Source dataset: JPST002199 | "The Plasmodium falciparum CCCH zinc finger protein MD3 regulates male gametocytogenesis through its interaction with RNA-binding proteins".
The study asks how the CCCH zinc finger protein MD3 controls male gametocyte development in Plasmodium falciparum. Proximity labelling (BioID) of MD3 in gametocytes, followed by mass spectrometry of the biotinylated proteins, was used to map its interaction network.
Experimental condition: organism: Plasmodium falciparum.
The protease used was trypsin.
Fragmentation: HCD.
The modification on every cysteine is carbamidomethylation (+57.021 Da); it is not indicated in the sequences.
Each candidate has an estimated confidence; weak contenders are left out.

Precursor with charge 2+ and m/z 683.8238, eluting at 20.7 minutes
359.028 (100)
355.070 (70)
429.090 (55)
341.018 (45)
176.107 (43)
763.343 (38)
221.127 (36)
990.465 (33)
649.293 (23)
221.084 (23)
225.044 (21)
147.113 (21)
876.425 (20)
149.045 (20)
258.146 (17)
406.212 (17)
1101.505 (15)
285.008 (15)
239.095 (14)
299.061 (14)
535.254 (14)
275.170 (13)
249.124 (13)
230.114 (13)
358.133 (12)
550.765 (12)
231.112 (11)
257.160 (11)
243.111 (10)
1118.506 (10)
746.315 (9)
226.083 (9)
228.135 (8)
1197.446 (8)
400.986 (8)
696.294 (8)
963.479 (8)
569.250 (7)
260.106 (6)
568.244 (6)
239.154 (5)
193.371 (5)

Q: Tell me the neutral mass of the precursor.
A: 1365.633 Da = 2 × (m/z − 1.00728).

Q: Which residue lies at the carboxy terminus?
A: Lysine [K].

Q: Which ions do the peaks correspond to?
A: 147.11: y1 | 275.17: y2 | 406.21: y3 | 535.25: y4 | 649.29: y5 | 763.34: y6 | 876.43: y7 | 990.47: y8 | 249.12: b2 | 257.16: y2-H2O | 258.15: y2-NH3 | 746.32: y6-NH3 | 1101.51: y9-NH3 | 550.77: y9-H2O²⁺ | 231.11: b2-H2O | 221.13: a2 | 358.13: int NNE

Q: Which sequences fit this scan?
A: FTQNLNNEMQK (99%)

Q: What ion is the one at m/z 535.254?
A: The peak at m/z 535.254 is assigned to y4, which represents the last 4 residues (EMQK), charge 1+.

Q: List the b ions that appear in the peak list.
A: b2.

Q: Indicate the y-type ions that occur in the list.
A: y1, y2, y3, y4, y5, y6, y7 and y8.